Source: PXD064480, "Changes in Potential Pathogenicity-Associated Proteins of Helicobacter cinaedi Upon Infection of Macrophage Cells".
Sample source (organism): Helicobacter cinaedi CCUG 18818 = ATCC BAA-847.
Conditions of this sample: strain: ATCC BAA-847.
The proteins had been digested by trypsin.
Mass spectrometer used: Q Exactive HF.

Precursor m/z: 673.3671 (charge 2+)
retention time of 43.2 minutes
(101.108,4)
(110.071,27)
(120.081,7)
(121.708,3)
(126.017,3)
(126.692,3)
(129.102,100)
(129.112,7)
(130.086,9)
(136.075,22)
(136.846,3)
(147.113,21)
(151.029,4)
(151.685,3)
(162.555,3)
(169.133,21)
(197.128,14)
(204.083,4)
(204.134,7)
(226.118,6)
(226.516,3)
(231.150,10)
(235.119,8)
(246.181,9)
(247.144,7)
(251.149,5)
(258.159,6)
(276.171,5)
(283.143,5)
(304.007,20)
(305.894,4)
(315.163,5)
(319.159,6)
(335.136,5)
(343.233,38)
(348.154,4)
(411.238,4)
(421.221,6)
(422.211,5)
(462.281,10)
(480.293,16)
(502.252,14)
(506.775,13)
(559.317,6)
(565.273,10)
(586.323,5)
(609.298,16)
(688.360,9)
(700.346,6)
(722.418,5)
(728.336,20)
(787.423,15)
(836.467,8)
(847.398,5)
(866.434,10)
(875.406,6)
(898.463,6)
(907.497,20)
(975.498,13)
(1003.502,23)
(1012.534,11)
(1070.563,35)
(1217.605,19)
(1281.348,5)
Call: KFYANELHPVK (0.99)
Mods: none
Precursor mass error: +0.5 ppm
From protein: Superoxide dismutase (sodF, A0AAI8MN44)
Location: 202-212
Organism: Helicobacter cinaedi
Observed mass: 1344.720 Da
Fragment ions:
a1	101.108
imm. H	110.071
imm. F	120.081
y1-H2O	129.102
y1-NH3	130.086
imm. Y	136.075
y1	147.113
PV-CO internal	169.133
PV internal	197.128
HP internal	235.119
y2	246.181
LH internal	251.149
b2-H2O	258.159
b2	276.171
y3	343.233
a3	411.238
b3-H2O	421.221
b3-NH3	422.211
y4-H2O	462.281
y4	480.293
b8^2+	502.252
y6	722.418
y7	836.467
b7	866.434
y8	907.497
a8	975.498
b8	1003.502
y9	1070.563